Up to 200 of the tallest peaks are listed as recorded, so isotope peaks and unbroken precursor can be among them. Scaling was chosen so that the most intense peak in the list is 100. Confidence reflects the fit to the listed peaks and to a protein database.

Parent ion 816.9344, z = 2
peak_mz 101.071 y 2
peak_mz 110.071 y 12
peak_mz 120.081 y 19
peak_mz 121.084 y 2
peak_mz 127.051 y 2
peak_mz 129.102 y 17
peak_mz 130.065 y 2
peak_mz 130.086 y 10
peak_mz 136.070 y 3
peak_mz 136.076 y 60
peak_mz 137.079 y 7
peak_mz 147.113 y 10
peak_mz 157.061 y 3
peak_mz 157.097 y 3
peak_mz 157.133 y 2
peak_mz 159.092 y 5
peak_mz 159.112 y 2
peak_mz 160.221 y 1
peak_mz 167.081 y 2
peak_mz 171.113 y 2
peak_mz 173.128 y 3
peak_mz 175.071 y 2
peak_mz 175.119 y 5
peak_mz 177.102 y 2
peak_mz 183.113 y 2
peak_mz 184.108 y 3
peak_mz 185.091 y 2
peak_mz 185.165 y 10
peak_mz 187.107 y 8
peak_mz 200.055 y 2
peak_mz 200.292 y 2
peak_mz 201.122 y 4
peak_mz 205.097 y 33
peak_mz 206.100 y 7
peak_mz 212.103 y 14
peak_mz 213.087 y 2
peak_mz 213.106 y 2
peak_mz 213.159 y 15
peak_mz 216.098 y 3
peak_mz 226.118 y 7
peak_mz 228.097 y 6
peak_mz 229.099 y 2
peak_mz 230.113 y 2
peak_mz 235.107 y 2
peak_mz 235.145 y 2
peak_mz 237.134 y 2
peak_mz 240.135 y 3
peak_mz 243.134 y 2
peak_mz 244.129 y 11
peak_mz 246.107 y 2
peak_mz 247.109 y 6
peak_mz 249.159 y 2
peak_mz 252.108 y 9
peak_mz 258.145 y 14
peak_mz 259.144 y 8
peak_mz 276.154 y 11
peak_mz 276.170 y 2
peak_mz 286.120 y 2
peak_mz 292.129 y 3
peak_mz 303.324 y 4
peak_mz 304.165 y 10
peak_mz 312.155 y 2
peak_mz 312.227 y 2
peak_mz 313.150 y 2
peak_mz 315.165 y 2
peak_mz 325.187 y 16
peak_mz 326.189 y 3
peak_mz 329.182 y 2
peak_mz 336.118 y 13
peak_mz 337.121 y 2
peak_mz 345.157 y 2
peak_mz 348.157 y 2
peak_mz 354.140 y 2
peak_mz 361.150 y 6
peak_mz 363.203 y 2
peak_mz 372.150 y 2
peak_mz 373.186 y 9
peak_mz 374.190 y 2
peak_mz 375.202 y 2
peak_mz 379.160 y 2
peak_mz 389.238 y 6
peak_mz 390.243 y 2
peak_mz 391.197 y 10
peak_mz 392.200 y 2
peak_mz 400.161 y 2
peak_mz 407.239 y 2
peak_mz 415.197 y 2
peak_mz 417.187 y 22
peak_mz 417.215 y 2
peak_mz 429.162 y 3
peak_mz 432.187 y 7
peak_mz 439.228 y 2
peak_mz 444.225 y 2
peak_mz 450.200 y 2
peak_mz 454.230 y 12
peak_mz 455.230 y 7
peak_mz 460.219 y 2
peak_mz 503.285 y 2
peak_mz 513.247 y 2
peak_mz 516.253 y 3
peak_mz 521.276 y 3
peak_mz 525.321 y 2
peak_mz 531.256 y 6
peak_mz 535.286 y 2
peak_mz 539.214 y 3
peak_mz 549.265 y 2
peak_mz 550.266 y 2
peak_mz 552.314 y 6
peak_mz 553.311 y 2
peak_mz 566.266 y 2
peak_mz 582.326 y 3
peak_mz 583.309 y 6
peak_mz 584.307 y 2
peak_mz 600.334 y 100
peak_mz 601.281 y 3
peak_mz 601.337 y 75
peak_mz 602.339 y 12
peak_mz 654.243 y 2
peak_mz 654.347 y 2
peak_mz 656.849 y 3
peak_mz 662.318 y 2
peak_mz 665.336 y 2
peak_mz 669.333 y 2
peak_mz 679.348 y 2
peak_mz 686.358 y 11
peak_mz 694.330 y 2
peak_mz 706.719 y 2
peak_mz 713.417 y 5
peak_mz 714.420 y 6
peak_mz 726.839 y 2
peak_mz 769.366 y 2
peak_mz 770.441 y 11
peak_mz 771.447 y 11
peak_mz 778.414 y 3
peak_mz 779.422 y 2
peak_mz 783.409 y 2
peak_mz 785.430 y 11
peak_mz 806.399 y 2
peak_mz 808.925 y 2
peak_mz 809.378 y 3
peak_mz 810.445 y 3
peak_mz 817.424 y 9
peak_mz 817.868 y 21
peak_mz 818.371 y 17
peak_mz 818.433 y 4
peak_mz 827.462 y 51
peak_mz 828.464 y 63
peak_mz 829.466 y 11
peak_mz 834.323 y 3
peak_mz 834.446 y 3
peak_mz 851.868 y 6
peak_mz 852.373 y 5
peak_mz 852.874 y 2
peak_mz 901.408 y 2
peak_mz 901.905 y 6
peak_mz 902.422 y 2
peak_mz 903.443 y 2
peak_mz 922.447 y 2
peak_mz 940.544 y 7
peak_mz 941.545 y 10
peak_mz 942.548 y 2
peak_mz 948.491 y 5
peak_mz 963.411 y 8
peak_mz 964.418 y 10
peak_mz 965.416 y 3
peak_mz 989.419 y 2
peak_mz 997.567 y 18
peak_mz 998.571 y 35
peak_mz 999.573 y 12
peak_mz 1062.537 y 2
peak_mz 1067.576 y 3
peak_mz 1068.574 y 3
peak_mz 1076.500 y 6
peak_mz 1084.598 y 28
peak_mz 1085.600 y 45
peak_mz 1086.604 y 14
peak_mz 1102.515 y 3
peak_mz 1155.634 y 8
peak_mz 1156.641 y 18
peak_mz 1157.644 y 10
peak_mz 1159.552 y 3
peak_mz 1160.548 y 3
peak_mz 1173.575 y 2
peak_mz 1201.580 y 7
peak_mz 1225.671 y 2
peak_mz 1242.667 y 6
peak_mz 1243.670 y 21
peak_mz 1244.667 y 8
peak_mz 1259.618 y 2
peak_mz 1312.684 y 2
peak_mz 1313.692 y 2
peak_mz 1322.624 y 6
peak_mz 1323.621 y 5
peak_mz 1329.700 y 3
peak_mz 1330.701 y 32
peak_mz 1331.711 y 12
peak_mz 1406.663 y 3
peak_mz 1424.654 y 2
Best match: FGVSSASGIGGLPNIEK
Assignment confidence: secure, 99%
Error: +1.4 ppm
Explained intensity: 40%
Neutral mass: 1631.854 Da
Order not fixed by the main ion series: F1-G2
Peak annotations: 147.11 -> y1, 276.15 -> y2, 389.24 -> y3, 503.29 -> y4, 600.33 -> y5, 713.42 -> y6, 770.44 -> y7, 827.46 -> y8, 940.54 -> y9, 997.57 -> y10, 1084.60 -> y11, 1155.63 -> y12, 1242.67 -> y13, 1329.70 -> y14, 205.10 -> b2, 304.17 -> b3, 391.20 -> b4, 549.27 -> b6, 806.40 -> b9, 129.10 -> y1-H2O, 130.09 -> y1-NH3, 258.15 -> y2-H2O, 582.33 -> y5-H2O, 583.31 -> y5-NH3, 1067.58 -> y11-NH3, 373.19 -> b4-H2O, 460.22 -> b5-H2O, 531.26 -> b6-H2O, 177.10 -> a2, 276.17 -> a3, 363.20 -> a4, 216.10 -> internal ASG, 226.12 -> internal GVS-H2O, 228.10 -> internal SSA-H2O, 244.13 -> internal GVS, 246.11 -> internal SSA, 315.17 -> internal SGIG, 325.19 -> internal LPN, 329.18 -> internal ASGI, 454.23 -> internal PNIE, 120.08 -> immonium F, 121.08 -> immonium F M+1, 206.10 -> b2 M+1, 229.10 -> internal SSA-H2O M+1, 326.19 -> internal LPN M+1, 374.19 -> b4-H2O M+1, 390.24 -> y3 M+1, 392.20 -> b4 M+1, 455.23 -> internal PNIE M+1, 584.31 -> y5-NH3 M+1, 601.34 -> y5 M+1, 602.34 -> y5 M+2, 1068.57 -> y11-NH3 M+1

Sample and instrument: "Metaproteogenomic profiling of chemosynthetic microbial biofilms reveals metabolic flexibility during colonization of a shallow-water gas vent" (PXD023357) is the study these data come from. Experimental condition: organism: microbial mat metagenome (Epsilon- and Gammaproteobacteria); material: filamentous microbial biofilm; setting: shallow-water marine gas vent, about 3 m depth; extract: total protein, Laemmli buffer and urea, in-gel trypsin digest; method: label-free nanoLC-MS/MS, C18, Q Exactive HF, data-dependent acquisition. The enzyme used for digestion was trypsin.